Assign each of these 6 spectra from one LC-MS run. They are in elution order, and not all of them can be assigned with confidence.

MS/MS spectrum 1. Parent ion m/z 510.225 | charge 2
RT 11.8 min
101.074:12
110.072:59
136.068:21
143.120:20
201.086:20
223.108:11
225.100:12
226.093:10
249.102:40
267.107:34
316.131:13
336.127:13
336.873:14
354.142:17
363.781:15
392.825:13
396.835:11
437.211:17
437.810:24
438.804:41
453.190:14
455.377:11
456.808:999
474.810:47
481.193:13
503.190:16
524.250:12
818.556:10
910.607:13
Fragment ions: 110.072 (imm. H); 143.120 (a2); 201.086 (y2-NH3); 437.211 (b4); 524.250 (b5)
Rank 1: AVEHSYDQA, good
Chemical formula: C43H62N12O17; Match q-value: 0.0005; Residues whose order the peaks leave open: A1-H4, Y6-A9

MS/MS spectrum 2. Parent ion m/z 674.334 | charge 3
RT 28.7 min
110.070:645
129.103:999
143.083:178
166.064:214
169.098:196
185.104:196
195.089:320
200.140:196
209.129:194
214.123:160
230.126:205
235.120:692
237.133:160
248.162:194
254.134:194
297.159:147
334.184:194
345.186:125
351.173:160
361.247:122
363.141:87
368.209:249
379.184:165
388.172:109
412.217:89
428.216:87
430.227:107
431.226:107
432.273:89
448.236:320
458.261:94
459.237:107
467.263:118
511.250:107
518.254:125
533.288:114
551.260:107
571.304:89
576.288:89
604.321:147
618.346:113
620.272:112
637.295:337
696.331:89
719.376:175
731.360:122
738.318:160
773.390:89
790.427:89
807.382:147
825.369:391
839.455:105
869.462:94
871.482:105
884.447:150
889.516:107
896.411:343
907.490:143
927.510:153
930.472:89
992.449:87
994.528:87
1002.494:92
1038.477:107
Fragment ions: 620.272 (y7-NH3); 637.295 (y7); 825.369 (y9); 884.447 (b10); 896.411 (y10); 1038.477 (y12)
Rank 1: TSTQVAPAAGVAAASTGSGSSSR, tentative

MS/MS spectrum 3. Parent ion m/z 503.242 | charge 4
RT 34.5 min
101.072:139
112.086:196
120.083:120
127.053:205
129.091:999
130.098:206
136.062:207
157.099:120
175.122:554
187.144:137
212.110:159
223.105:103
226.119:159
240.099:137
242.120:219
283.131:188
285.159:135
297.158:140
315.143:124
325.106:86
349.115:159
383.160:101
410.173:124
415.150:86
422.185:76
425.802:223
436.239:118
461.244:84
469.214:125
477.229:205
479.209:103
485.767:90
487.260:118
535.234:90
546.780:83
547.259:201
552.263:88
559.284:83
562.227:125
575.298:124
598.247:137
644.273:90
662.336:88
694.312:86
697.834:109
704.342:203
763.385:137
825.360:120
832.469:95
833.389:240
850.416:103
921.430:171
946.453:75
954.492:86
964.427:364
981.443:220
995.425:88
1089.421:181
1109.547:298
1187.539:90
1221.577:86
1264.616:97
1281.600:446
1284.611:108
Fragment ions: 101.072 (a1); 112.086 (imm. R-NH3); 120.083 (imm. F); 175.122 (y1); 240.099 (b2-NH3); 410.173 (b4-H2O); 547.259 (internal ENFR); 575.298 (y4-NH3); 598.247 (b6-H2O); 697.834 (y11++); 704.342 (y5-NH3); 833.389 (y6-NH3); 850.416 (y6); 964.427 (y7-NH3); 981.443 (y7); 1109.547 (y8); 1281.600 (y10)
Rank 1: QQGNSTIGDKMEENFRR, good
Chemical formula: C81H132N28O30S; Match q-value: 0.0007; Residues whose order the peaks leave open: Q1-T6, G8-D9, E12-R16

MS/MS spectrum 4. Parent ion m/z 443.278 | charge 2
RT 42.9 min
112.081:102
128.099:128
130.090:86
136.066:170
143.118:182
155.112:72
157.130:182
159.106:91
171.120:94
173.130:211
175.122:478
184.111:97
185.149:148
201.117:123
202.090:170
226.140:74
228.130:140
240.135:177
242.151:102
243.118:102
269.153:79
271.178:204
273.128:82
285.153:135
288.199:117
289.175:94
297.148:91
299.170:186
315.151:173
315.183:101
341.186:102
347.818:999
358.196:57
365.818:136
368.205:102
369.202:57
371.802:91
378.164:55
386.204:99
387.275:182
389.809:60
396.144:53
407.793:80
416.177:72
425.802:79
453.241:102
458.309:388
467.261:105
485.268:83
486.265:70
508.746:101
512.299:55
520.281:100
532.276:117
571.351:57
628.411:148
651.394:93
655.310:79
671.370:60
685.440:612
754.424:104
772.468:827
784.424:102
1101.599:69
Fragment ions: 173.130 (a2); 175.122 (y1); 240.135 (b3-H2O); 242.151 (internal GIA); 271.178 (y2-NH3); 288.199 (y2); 299.170 (internal GGIA); 387.275 (y3); 458.309 (y4); 628.411 (y6); 685.440 (y7); 772.468 (y8)
Rank 1: LSGGIAVIR, firm
Chemical formula: C39H72N12O11; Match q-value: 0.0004; Residues whose order the peaks leave open: G4-I5

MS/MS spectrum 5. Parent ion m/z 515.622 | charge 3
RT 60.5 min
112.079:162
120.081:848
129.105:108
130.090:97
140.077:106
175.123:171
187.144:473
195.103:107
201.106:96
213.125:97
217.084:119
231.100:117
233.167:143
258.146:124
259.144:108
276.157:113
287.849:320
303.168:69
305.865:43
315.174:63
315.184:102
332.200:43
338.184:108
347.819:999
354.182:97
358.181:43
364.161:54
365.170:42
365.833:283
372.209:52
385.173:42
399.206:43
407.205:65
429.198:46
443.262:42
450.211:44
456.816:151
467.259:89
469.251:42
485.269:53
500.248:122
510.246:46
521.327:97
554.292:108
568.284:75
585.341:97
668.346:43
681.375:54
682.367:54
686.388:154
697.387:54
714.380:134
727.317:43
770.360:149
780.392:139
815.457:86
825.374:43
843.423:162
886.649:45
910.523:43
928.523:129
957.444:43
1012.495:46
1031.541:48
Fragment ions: 187.144 (a2); 258.146 (y2-H2O); 276.157 (y2); 585.341 (b5); 686.388 (a6); 714.380 (b6); 928.523 (b8)
Rank 1: TIVRDELTEIVEK, good
Chemical formula: C67H117N17O24; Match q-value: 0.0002; Residues whose order the peaks leave open: T1-D5, L7-T8, E9-V11, E12-K13

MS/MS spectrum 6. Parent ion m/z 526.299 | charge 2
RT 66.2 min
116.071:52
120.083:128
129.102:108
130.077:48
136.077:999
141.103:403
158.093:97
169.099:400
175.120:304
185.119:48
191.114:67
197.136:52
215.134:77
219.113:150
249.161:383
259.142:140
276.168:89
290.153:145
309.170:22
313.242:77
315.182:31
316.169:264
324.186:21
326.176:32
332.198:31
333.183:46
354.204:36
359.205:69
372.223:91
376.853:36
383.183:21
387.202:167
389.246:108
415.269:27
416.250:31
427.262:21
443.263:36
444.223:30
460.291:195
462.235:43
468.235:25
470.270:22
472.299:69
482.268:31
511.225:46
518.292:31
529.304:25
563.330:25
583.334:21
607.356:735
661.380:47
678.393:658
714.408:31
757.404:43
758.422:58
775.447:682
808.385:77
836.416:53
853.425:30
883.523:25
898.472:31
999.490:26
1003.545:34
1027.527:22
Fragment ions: 120.083 (imm. F); 136.077 (imm. Y); 141.103 (internal PA-CO); 158.093 (y1-NH3); 169.099 (internal PA); 175.120 (y1); 219.113 (internal AF); 249.161 (a2); 259.142 (b2-H2O); 276.168 (y2); 290.153 (internal AFA); 316.169 (internal PAF); 332.198 (internal FAL); 372.223 (y3-NH3); 387.202 (internal PAFA); 389.246 (y3); 443.263 (y4-NH3); 460.291 (y4); 607.356 (y5); 661.380 (y6-NH3); 678.393 (y6); 758.422 (b7-H2O); 775.447 (y7)
Rank 1: YIPAFALTR, firm
Chemical formula: C51H78N12O12; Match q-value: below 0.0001; Residues whose order the peaks leave open: Y1-I2

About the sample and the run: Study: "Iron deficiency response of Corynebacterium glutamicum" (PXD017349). The analysed material came from Corynebacterium glutamicum ATCC 13032. Sample conditions: strain: ATCC 13032; genotype: wild type; material: cells; medium: glucose minimal medium; time: late exponential phase; treatment: regular iron; dose: 36 µM iron. The digesting enzyme was trypsin. Which instrument? TripleTOF 6600.